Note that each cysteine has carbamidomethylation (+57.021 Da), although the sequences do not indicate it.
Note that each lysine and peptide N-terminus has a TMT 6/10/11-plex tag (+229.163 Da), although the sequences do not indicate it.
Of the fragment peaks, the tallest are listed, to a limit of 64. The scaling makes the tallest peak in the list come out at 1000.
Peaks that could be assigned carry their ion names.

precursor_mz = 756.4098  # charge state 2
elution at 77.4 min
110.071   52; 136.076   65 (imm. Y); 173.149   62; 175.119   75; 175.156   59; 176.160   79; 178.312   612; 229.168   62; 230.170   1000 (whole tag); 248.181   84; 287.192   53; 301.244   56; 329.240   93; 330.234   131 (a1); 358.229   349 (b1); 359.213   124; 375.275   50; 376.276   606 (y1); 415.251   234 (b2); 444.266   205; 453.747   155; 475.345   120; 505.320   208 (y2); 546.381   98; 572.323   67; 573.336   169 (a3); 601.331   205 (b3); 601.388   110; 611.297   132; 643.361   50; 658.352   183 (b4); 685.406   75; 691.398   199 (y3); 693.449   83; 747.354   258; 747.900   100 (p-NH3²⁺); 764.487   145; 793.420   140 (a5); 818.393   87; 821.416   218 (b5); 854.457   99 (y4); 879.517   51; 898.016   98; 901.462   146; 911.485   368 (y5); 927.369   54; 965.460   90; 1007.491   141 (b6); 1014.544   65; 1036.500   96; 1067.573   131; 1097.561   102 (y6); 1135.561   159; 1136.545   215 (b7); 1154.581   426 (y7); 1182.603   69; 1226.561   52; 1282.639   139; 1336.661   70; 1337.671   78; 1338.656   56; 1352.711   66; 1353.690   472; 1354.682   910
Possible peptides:
#1 QGWGYWEK (confidence 99%)
Modified residues: only the fixed ones
Calculated mass: 1510.7974 Da
Explained intensity: 47%
Backbone bonds with an ion: 7 of 7
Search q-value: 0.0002
Neutral mass: 1510.805 Da
Probable co-eluting peptide: VDGMDAFAVK (2+), giving b2 444.266, y2 475.345, y3 546.381, y4 693.449, b5 747.354, y5 764.487, b6 818.393, y6 879.517, b7 965.460, b8 1036.500, y8 1067.573, b9 1135.561, y9 1182.603

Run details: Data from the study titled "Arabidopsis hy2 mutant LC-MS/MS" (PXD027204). Species: Arabidopsis thaliana. Recorded for this sample: strain: Col-4; material: seedlings; genotype: wild type; medium: half-strength Murashige and Skoog, 1% sucrose, agar; fraction: 5. Digestion: trypsin. Instrument used: Orbitrap Fusion Lumos. Fragmentation used: HCD.